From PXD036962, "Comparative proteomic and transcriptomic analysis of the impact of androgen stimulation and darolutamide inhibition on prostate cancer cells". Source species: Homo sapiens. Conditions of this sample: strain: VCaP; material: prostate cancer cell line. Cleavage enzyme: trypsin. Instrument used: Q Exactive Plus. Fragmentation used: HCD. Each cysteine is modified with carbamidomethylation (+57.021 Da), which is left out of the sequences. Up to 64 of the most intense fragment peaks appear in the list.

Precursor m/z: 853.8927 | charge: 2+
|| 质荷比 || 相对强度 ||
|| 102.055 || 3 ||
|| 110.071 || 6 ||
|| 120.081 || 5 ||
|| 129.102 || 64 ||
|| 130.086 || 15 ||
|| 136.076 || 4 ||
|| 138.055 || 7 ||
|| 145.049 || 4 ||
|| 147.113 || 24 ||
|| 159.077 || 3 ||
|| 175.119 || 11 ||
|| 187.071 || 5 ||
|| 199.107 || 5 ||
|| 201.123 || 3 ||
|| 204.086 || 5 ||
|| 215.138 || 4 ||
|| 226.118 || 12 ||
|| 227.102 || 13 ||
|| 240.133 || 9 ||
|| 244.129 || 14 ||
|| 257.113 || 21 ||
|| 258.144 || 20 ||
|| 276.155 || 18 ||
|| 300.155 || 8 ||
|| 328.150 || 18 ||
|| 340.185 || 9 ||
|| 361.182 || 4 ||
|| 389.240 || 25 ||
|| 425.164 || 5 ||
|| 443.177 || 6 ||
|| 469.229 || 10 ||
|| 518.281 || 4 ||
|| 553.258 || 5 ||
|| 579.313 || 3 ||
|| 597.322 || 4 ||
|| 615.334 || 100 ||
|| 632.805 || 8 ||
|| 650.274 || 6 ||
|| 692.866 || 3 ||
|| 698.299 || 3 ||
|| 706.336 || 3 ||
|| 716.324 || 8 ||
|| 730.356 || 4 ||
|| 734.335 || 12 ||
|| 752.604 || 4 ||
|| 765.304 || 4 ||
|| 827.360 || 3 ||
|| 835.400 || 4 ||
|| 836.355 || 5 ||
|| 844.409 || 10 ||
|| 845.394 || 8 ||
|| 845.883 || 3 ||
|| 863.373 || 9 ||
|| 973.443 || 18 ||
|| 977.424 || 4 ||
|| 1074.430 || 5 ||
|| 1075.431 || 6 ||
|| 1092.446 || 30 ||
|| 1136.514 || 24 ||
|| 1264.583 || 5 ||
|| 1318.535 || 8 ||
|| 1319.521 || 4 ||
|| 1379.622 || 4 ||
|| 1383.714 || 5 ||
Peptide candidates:
1. (+27.99)-LDADKYENDPELEK, 85%
2. other, 15%
Calculated mass: 1705.7683 Da | Precursor mass error: +1.5 ppm | Share of listed intensity explained: 79% | Cleavages seen: 12 of 13 | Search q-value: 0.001 | Protein: Acireductone dioxygenase (ADI1, Q9BV57) | Protein positions: 41-54 | Taxon: Homo sapiens | Observed mass: 1705.771 Da | Order not shown by the fragments: L1-D2
Peak assignments: immonium E = 102.06 | y_1-H2O = 129.10 | y_1-NH3 = 130.09 | immonium Y = 136.08 | y_1 = 147.11 | DA-CO internal = 159.08 | DA internal = 187.07 | PE-CO internal = 199.11 | PE internal = 227.10 | DK internal = 244.13 | b_2 = 257.11 | y_2-H2O = 258.14 | y_2 = 276.16 | a_3 = 300.16 | b_3 = 328.15 | PEL internal = 340.19 | y_3 = 389.24 | b_4-H2O = 425.16 | b_4 = 443.18 | PELE internal = 469.23 | y_4 = 518.28 | b_5-H2O = 553.26 | y_5-H2O = 597.32 | y_5 = 615.33 | y_10^2 = 632.81 | a_6 = 706.34 | y_6 = 730.36 | b_6 = 734.34 | y_7 = 844.41 | b_7 = 863.37 | y_8 = 973.44 | b_8 = 977.42 | b_9-H2O = 1074.43 | b_9 = 1092.45 | y_9 = 1136.51 | b_11 = 1318.54 | y_11 = 1379.62